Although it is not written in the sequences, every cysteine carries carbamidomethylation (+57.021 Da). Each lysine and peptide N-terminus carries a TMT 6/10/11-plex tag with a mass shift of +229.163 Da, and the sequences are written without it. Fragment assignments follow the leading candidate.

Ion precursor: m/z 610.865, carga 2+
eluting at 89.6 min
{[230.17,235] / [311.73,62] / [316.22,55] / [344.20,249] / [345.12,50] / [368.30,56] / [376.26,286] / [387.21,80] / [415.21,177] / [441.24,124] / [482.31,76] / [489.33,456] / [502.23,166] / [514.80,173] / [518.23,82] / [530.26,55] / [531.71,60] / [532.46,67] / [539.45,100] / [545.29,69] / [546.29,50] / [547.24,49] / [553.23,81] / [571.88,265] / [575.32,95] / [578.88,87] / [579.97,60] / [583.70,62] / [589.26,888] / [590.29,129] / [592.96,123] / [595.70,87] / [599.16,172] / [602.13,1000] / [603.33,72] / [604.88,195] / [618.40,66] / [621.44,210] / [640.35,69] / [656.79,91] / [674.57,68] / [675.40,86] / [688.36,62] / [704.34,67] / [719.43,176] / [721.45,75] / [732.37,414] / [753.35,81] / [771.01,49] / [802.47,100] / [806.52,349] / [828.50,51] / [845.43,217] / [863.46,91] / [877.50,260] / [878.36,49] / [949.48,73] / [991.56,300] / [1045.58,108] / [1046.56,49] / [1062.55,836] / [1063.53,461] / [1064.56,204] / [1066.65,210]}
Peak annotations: 602.13: prec-H2O++ | 489.33: y2 | 732.37: b5 | 806.52: y5 | 376.26: y1 | 877.50: y6 | 344.20: b1 | 845.43: b6 | 415.21: b2 | 719.43: y4 | 502.23: b3 | 575.32: a4 | 387.21: a2 | 603.33: b4 | 704.34: a5 | 618.40: y3 | 316.22: a1 | 828.50: b6-NH3 | 878.36: y6 isotope
Hits:
  NASTELK (confidence 0.99)
Chemical formula: C47[13C]8H95N11[15N]2O17
Monoisotopic mass: 1219.7178 Da
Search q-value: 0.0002
Species: Rattus norvegicus
Measured neutral mass: 1219.715 Da

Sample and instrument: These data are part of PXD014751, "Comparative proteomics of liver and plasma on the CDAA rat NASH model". The sample was obtained from Rattus norvegicus. Conditions of this sample: strain: Han Wistar (RjHan:WI); time: 12 weeks on diet; diet: CDAA and CSAA animals mixed in one TMT plex. Protease: trypsin. Acquired on Orbitrap Fusion Lumos with CID. Expect fragment mass errors of up to 0.5 m/z.